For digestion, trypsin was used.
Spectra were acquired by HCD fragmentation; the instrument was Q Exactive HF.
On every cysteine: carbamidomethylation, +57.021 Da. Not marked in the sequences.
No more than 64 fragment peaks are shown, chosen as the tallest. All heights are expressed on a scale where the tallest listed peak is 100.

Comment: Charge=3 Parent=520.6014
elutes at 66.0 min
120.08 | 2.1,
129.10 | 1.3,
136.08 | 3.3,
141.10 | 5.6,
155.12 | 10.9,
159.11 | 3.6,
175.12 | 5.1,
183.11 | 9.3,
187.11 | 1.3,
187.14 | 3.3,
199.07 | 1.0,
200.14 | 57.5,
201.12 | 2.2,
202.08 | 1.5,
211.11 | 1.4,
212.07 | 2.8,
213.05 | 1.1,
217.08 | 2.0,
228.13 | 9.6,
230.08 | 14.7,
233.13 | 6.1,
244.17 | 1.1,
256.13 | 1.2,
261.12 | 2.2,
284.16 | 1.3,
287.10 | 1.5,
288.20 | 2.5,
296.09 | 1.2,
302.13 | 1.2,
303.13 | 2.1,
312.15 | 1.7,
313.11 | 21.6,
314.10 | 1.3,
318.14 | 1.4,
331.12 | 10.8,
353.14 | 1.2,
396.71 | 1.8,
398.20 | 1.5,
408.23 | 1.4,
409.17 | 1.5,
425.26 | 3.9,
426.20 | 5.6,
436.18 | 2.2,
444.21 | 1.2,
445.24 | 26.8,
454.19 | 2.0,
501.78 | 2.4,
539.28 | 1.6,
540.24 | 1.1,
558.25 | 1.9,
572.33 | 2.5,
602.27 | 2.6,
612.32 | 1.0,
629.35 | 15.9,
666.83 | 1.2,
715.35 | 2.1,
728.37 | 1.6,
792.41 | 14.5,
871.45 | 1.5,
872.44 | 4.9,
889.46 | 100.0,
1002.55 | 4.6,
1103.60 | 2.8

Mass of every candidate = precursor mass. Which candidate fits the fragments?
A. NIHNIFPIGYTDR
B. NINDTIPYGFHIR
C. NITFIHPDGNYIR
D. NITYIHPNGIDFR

B, namely NINDTIPYGFHIR.

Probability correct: 0.99
Interpreted peaks:
* 175.12 = y1
* 288.20 = y2
* 425.26 = y3
* 572.33 = y4
* 629.35 = y5
* 792.41 = y6
* 396.71 = y6^2
* 889.46 = y7
* 445.24 = y7^2
* 1002.55 = y8
* 501.78 = y8^2
* 1103.60 = y9
* 666.83 = y11^2
* 228.13 = b2
* 558.25 = b5
* 408.23 = y3-NH3
* 612.32 = y5-NH3
* 872.44 = y7-NH3
* 211.11 = b2-NH3
* 540.24 = b5-H2O
* 200.14 = a2
* 199.07 = DT-H2O internal
* 202.08 = ND-CO internal
* 217.08 = DT internal
* 230.08 = ND internal
* 233.13 = PY-CO internal
* 261.12 = PY internal
* 313.11 = NDT-H2O internal
* 318.14 = PYG internal
* 331.12 = NDT internal
* 444.21 = INDT internal
* 602.27 = PYGFH internal
* 715.35 = PYGFHI internal
* 120.08 = F immonium
* 136.08 = Y immonium